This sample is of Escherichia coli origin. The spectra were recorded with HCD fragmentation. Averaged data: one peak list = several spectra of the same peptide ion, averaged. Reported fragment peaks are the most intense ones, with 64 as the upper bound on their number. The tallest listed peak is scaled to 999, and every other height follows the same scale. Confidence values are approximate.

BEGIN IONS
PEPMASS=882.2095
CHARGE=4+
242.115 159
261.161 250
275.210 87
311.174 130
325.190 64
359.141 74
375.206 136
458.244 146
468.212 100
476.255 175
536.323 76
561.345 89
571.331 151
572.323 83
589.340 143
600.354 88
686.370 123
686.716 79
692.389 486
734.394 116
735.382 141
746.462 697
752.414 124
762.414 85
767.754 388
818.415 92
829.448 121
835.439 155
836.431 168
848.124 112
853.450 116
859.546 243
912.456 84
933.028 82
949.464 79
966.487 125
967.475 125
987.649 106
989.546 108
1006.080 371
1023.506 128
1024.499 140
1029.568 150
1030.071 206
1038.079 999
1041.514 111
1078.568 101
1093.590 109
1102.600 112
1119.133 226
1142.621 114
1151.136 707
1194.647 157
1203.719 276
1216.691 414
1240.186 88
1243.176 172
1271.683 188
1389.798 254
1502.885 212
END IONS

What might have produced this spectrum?
FLNTLYTMGPSPEPNM(ox)TILWSEKLPLNFKK
Confidence: near certain
Alternative assignments: none close

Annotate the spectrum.
- y17++, 1038.079
- y19++, 1151.136
- y6+, 746.462
- y17+++, 692.389
- y19+++, 767.754
- y17-CH4SO++, 1006.080
- y10+, 1203.719
- y11+, 1389.798
- b2+, 261.161
- y7+, 859.546
- y19-CH4SO++, 1119.133
- y12+, 1502.885
- y17-NH3++ M+1, 1030.071
- y22++, 1271.683
- b4+, 476.255
- y21++, 1243.176
- b7-NH3+, 836.431
- internal GPS, 242.115
- y20++, 1194.647
- b7-H2O+, 835.439
- b5-H2O+, 571.331
- y17-NH3++, 1029.568
- b4-H2O+, 458.244
- b5+, 589.340
- b9-H2O+ M+1, 1024.499
- b3+, 375.206
- b9-H2O+, 1023.506
- b8-H2O+, 966.487
- b8-NH3+, 967.475
- b7+, 853.450
- b6-H2O+, 734.394
- y19-NH3++, 1142.621
- y18++, 1102.600
- y22+++, 848.124
- b9+, 1041.514
- y18-H2O++, 1093.590
- y16++, 989.546
- y8+, 987.649
- a5+, 561.345
- internal PLNFK, 600.354
- y2+, 275.210
- y4+, 536.323
- internal PNM(ox), 359.141
- internal PLN, 325.190

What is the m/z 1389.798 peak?
m/z 1389.798 is identified as y11+, representing the last 11 residues (WSEKLPLNFKK), charge 1+.

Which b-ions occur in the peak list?
b2, b3, b4, b5, b7 and b9.

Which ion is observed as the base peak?
At m/z 1038.079: y17++, corresponding to the last 17 residues (PNMTILWSEKLPLNFKK), charge 2+.